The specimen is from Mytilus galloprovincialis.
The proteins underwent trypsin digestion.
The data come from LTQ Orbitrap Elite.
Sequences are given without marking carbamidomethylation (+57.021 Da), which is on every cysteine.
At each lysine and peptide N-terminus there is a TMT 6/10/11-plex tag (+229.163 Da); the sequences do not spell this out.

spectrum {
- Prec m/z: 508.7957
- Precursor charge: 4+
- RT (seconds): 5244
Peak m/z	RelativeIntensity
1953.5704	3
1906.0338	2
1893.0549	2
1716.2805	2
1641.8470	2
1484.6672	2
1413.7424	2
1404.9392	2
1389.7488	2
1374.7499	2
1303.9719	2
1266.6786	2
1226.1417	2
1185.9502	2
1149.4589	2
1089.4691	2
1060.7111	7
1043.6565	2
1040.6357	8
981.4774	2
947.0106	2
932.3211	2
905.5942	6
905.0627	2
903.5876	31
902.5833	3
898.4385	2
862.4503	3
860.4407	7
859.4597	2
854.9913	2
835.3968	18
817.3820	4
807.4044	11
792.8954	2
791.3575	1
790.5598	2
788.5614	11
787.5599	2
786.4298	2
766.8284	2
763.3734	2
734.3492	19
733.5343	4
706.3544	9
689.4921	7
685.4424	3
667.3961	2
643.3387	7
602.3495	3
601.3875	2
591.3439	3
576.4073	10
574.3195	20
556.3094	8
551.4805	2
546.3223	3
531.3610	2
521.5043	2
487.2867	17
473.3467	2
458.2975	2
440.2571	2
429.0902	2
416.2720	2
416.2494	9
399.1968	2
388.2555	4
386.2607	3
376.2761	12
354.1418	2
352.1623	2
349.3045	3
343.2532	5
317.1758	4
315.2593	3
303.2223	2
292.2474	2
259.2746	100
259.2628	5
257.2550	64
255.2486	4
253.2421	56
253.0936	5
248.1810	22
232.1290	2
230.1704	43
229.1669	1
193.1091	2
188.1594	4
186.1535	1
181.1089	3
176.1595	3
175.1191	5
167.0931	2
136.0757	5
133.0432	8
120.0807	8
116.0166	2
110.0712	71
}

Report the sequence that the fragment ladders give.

At charge 4+, a precursor m/z of 508.7957 gives a neutral mass of 2031.154 Da.

Reading the y ions from the C-terminus, with water plus a proton (19.018) as the start:
y1 376.2761: +357.2583 = K(+229.16)
y2 733.5343: +357.2582 = K(+229.16)
y? 1060.7111: +327.1768 = an unread stretch
End of the y ladder to MH+: 971.45 = an unread stretch

b ladder from the N-terminus, baseline proton = 1.007:
b1 416.2494: +415.2421 = W with the terminal +229.16
b2 487.2867: +71.0373 = A
b3 574.3195: +87.0328 = S
b4 734.3492: +160.0297 = C(+57.02)
b5 835.3968: +101.0476 = T

Between the cleavages of b 835.3968 and y 1060.7111, by the precursor mass: 137.06 = H

So far the sequence reads WASCTH<327.1768>KK, with masses in place of the unread parts.

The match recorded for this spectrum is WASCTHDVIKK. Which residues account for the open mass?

The gap of 327.1768 is DVI, calculated 327.179.
Whole peptide: calculated 2031.154 Da, measured 2031.154.

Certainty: very strong
Annotated peaks: 376.2761 y1; 733.5343 y2; 473.3467 y4^2; 1060.7111 y5; 416.2494 b1; 487.2867 b2; 574.3195 b3; 734.3492 b4; 835.3968 b5; 556.3094 b3-H2O; 817.3820 b5-H2O; 388.2555 a1; 546.3223 a3; 706.3544 a4; 807.4044 a5; 352.1623 int(HDV); 354.1418 int(THD); 685.4424 int(DVIK); 110.0712 Imm-H; 133.0432 Imm-C(cam); 230.1704 tag ion